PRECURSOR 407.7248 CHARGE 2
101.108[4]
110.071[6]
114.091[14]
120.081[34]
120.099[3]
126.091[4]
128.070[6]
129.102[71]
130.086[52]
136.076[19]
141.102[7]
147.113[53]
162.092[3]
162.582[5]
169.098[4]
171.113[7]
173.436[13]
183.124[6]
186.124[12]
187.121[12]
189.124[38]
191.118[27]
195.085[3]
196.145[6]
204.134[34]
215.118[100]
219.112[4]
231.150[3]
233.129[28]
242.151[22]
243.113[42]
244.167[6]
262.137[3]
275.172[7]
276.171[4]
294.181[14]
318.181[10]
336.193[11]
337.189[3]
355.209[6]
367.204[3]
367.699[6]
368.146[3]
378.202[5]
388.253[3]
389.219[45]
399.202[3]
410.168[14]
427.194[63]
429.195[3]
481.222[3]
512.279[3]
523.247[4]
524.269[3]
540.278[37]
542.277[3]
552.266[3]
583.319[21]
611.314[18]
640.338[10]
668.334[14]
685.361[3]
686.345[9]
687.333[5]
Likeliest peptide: [Delta:H(2)C(2)]-REDLAGK [favoured, 80%] / none of these [outside chance, 20%]
Interpreted peaks: 101.108 is imm. K, 129.102 is y1-H2O, 130.086 is y1-NH3, 147.113 is y1, 183.124 is b1, 186.124 is y2-H2O, 204.134 is y2, 242.151 is internal LAG, 275.172 is y3, 388.253 is y4, 399.202 is a3, 410.168 is b3-NH3, 427.194 is b3, 429.195 is internal EDLA, 512.279 is a4, 523.247 is b4-NH3, 540.278 is b4, 583.319 is a5, 611.314 is b5, 640.338 is a6, 668.334 is b6

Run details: The sample was prepared from Fusobacterium nucleatum subsp. nucleatum ATCC 23726. Enzymatic digestion was performed using trypsin. Setup: Orbitrap Fusion, HCD.